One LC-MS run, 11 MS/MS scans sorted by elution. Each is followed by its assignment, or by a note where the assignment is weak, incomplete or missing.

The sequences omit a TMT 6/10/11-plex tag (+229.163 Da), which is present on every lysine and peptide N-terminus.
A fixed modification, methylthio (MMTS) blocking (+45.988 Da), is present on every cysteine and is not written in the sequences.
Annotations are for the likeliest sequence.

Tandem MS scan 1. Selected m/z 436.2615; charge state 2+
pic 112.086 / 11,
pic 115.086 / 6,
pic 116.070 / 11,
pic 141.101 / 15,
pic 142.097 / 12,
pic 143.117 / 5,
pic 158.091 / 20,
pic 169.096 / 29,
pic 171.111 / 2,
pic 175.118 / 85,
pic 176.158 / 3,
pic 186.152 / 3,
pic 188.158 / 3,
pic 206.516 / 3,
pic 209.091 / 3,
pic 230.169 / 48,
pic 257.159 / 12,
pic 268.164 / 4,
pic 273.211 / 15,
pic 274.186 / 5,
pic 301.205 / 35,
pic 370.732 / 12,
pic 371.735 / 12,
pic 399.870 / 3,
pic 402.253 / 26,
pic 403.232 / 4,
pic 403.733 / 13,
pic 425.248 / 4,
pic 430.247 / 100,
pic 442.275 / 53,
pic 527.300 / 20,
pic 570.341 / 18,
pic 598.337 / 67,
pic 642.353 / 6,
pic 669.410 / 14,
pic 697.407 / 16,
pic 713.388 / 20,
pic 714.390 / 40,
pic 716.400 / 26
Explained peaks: -
Proposed peptide: unassigned

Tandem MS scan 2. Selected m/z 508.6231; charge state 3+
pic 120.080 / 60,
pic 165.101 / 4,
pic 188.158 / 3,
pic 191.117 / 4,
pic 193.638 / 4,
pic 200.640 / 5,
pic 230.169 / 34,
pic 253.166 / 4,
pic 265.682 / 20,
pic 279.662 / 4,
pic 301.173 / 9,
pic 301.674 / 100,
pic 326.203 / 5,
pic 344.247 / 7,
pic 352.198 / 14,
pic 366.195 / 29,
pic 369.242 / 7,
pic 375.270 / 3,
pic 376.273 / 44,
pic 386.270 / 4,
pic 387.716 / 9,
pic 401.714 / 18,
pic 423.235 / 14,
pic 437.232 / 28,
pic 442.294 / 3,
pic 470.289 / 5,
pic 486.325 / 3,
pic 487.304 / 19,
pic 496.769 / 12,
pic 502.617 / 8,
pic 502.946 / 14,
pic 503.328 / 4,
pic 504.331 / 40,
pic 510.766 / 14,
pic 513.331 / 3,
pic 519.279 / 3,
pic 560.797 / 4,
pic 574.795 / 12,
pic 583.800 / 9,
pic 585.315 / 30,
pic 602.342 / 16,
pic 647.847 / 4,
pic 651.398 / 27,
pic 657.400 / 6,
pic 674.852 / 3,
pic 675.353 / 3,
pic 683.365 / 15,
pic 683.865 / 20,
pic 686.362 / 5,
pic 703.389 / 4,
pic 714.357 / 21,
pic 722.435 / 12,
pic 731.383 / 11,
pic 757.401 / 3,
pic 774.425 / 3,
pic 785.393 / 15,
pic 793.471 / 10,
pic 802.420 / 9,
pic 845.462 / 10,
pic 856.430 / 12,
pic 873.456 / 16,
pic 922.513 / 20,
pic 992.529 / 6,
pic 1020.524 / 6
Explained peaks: 120.080 -> immonium F | 193.638 -> b1^2+ | 230.169 -> whole tag | 301.674 -> b3^2+ | 326.203 -> y3^2+ | 366.195 -> b4^2+ | 376.273 -> y1 | 386.270 -> b1 | 401.714 -> b5^2+ | 437.232 -> b6^2+ | 470.289 -> b2-NH3 | 487.304 -> y2-NH3 | 502.617 -> precursor-H2O^3+ | 502.946 -> precursor-NH3^3+ | 504.331 -> y2 | 510.766 -> b7^2+ | 560.797 -> y8-H2O^2+ | 574.795 -> b8^2+ | 585.315 -> b3-NH3 | 602.342 -> b3 | 651.398 -> y3 | 703.389 -> a4 | 714.357 -> b4-NH3 | 722.435 -> y4 | 731.383 -> b4 | 774.425 -> a5 | 785.393 -> b5-NH3 | 793.471 -> y5 | 802.420 -> b5 | 845.462 -> a6 | 856.430 -> b6-NH3 | 873.456 -> b6 | 922.513 -> y6 | 992.529 -> a7 | 1020.524 -> b7
Proposed peptide: RTDEAAFQK (firm, 99%)
Calculated mass: 1522.8509 Da | Residues whose order the peaks leave open: T2-D3

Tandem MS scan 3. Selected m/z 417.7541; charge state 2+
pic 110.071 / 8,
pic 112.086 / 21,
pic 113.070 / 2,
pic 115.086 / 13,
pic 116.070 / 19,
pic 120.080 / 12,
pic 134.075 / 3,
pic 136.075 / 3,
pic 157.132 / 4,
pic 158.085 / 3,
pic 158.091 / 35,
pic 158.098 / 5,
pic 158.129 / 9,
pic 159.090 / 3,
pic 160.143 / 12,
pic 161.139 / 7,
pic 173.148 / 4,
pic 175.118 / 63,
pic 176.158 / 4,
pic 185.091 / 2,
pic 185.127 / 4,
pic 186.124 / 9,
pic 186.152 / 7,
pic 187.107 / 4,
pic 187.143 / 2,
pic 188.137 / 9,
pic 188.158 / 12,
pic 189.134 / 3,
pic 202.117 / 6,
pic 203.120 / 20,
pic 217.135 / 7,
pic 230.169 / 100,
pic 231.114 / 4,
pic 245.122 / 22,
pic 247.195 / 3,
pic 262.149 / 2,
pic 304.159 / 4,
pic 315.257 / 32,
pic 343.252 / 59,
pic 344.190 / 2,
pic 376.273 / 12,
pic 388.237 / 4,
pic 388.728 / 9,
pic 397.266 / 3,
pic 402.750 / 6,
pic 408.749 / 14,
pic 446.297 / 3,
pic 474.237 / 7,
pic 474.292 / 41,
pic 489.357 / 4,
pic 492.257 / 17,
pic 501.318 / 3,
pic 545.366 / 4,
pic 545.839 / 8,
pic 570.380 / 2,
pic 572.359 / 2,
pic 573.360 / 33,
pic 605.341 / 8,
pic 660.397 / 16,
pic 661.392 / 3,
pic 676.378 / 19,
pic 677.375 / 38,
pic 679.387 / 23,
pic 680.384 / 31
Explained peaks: -
Proposed peptide: no reliable match

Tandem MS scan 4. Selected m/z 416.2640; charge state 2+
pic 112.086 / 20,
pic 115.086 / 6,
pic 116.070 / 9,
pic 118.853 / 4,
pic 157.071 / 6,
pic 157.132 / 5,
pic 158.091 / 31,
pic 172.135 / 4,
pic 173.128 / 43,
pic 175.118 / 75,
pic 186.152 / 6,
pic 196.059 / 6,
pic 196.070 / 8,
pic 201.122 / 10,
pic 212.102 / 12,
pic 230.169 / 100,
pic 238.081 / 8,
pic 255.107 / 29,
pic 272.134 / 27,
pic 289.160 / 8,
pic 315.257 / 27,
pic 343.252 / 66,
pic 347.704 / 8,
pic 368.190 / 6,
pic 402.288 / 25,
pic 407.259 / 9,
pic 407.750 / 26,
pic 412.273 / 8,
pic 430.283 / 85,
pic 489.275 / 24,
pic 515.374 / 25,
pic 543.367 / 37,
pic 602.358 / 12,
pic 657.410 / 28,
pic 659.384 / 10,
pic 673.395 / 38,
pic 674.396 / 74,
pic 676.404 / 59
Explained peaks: -
Proposed peptide: none found

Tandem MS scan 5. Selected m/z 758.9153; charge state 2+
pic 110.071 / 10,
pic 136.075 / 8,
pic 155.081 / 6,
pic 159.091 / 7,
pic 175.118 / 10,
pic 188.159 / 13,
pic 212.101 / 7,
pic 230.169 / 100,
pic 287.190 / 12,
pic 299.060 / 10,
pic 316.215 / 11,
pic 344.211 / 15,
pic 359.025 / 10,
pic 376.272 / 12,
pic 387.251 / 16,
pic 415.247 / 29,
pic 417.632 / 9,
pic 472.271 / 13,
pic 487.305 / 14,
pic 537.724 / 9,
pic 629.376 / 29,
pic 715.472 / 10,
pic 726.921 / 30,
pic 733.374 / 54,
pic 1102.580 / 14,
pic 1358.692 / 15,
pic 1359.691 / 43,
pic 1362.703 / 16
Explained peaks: 159.091 -> immonium W | 212.101 -> int(GPG) | 230.169 -> whole tag | 287.190 -> b1 | 316.215 -> a2 | 344.211 -> b2 | 376.272 -> y1 | 387.251 -> a3 | 415.247 -> b3 | 472.271 -> b4 | 1102.580 -> y10
Proposed peptide: GGAGPGGTGGGWK (fair, 75%)

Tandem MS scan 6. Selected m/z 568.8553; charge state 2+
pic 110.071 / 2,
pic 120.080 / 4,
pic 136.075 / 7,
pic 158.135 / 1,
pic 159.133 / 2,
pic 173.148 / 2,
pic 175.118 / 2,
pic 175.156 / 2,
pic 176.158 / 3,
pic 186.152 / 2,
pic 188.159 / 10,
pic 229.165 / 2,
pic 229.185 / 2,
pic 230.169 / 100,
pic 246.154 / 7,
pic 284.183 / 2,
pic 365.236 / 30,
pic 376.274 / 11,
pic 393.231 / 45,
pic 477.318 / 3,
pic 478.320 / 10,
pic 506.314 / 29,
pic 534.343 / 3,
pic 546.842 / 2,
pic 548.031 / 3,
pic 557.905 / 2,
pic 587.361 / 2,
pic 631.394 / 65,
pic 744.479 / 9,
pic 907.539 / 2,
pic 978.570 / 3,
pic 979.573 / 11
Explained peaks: -
Proposed peptide: unassigned

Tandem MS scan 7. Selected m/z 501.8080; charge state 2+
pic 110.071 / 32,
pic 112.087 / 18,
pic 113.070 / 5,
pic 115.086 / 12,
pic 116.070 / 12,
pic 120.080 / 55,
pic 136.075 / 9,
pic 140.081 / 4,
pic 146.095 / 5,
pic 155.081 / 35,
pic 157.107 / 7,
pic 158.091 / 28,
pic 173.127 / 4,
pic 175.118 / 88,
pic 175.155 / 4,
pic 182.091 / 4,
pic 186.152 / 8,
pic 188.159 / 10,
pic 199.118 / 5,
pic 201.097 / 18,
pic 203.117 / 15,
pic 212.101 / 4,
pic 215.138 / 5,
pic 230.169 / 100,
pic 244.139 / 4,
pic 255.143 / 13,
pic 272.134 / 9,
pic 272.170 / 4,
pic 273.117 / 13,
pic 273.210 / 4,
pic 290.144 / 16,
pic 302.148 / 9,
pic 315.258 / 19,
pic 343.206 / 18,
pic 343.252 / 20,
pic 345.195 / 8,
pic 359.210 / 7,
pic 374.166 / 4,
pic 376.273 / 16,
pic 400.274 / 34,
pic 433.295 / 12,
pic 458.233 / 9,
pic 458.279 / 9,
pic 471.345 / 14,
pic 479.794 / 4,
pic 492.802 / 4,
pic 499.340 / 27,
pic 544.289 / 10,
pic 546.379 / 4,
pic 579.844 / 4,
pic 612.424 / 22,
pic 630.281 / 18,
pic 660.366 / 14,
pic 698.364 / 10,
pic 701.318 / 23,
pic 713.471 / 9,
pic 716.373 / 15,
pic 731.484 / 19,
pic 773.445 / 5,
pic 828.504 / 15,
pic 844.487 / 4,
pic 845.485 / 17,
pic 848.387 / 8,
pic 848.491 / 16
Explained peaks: -
Proposed peptide: no peptide assigned

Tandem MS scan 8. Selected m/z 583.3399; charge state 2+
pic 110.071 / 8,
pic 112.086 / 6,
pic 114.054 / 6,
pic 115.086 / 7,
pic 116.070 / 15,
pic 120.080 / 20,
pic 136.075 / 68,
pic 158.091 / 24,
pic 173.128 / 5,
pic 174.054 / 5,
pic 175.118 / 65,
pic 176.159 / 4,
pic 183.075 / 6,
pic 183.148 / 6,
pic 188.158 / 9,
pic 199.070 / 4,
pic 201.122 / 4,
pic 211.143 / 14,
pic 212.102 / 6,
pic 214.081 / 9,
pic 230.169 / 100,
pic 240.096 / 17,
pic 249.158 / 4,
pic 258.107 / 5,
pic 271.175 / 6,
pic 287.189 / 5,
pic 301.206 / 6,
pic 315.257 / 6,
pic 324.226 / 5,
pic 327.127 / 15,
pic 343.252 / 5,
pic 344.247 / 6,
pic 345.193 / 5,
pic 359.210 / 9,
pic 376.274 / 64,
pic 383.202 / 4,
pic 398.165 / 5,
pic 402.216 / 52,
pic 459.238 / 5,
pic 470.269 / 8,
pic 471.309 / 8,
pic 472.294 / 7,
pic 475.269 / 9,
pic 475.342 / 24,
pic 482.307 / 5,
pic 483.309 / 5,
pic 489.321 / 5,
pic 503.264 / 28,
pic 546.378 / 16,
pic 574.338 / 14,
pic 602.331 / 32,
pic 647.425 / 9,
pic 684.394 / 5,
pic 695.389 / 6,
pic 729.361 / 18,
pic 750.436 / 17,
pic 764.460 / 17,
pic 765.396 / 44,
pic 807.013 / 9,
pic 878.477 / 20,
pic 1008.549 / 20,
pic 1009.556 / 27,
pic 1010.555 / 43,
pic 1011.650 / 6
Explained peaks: 112.086 -> immonium R-NH3 | 136.075 -> immonium Y | 158.091 -> y1-NH3 | 175.118 -> y1 | 230.169 -> whole tag | 271.175 -> y2-NH3 | 287.189 -> b1 | 402.216 -> b2 | 475.269 -> a3 | 503.264 -> b3 | 574.338 -> precursor-H2O^2+ | 602.331 -> b4 | 764.460 -> y6 | 765.396 -> b5 | 878.477 -> b6
Proposed peptide: GDTVYILR (good, 85%)
Calculated mass: 1164.6706 Da | Residues whose order the peaks leave open: none

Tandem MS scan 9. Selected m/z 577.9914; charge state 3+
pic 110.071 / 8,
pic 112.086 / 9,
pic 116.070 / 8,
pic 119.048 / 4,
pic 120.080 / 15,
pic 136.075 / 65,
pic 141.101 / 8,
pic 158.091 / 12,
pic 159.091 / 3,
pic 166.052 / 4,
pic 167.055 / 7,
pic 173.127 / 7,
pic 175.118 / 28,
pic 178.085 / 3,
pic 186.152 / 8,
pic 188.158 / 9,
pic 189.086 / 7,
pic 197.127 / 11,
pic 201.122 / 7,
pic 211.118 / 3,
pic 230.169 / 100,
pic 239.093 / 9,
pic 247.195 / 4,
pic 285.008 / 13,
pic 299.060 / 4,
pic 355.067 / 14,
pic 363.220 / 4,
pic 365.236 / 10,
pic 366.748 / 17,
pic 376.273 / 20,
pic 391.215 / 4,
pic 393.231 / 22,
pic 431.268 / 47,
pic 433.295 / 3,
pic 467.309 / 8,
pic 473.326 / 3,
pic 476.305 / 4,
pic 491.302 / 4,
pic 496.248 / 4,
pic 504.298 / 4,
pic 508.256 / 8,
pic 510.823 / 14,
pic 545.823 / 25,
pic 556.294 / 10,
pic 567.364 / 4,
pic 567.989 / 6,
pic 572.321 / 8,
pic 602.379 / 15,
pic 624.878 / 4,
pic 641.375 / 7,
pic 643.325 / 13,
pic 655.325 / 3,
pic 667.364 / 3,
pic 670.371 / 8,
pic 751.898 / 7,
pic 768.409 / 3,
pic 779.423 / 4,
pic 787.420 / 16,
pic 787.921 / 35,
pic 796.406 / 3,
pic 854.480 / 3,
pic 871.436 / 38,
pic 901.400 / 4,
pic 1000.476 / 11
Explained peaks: 112.086 -> immonium R-NH3 | 136.075 -> immonium Y | 158.091 -> y1-NH3 | 175.118 -> y1 | 230.169 -> whole tag | 365.236 -> a1 | 366.748 -> y4^2+ | 393.231 -> b1 | 431.268 -> y5^2+ | 556.294 -> b2 | 572.321 -> precursor-NH3^3+ | 602.379 -> y3-NH3 | 643.325 -> b3 | 670.371 -> y9^2+ | 779.423 -> b9^2+ | 871.436 -> b5 | 1000.476 -> b6
Proposed peptide: YYSLDELSKR (fair, 70%)

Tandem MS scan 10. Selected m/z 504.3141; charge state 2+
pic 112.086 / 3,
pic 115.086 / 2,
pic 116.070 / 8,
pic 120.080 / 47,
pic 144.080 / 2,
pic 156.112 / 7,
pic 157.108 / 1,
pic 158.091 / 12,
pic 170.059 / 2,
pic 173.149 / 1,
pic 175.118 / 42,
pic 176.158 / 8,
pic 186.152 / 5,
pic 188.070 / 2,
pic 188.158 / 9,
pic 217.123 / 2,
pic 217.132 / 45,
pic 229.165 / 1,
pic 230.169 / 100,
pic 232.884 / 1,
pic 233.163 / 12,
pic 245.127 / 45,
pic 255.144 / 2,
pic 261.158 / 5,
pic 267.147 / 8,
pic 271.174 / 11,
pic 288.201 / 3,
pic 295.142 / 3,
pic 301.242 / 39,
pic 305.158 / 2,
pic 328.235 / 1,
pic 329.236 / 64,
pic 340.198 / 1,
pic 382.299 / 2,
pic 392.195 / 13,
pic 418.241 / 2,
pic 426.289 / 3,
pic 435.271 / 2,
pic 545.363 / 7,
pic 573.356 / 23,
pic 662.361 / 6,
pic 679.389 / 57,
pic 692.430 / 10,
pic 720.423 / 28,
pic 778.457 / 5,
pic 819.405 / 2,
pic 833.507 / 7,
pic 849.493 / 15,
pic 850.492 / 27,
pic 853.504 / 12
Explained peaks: -
Proposed peptide: none found

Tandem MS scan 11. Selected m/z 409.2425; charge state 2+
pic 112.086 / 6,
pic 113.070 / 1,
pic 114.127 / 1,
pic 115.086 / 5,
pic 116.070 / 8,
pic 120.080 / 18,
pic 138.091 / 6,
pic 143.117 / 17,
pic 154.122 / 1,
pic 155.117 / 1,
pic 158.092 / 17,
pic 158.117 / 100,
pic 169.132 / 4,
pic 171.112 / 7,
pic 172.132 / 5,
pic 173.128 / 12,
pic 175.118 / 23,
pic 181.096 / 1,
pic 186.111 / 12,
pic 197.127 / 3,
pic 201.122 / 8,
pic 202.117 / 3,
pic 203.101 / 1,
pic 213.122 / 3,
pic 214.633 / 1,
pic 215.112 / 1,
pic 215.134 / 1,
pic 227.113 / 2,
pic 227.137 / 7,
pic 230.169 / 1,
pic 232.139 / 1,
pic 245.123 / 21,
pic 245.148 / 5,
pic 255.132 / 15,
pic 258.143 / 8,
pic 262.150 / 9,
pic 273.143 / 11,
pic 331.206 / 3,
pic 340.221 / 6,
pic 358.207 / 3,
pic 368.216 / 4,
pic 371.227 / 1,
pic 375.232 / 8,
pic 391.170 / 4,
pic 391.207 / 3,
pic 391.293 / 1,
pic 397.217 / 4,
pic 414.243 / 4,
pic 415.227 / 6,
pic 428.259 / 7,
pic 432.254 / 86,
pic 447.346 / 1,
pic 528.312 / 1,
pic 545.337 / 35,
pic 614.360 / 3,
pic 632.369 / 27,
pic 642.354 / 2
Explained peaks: -
Proposed peptide: not identified

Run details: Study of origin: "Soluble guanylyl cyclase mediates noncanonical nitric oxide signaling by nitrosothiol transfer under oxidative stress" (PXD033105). The study covers Mus musculus and Rattus norvegicus. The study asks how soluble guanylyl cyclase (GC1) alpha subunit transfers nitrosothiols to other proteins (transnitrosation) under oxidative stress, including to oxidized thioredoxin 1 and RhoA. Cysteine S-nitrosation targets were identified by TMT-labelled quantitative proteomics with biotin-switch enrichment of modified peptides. The digest was prepared with trypsin. Measurements were performed with Q Exactive HF as the instrument.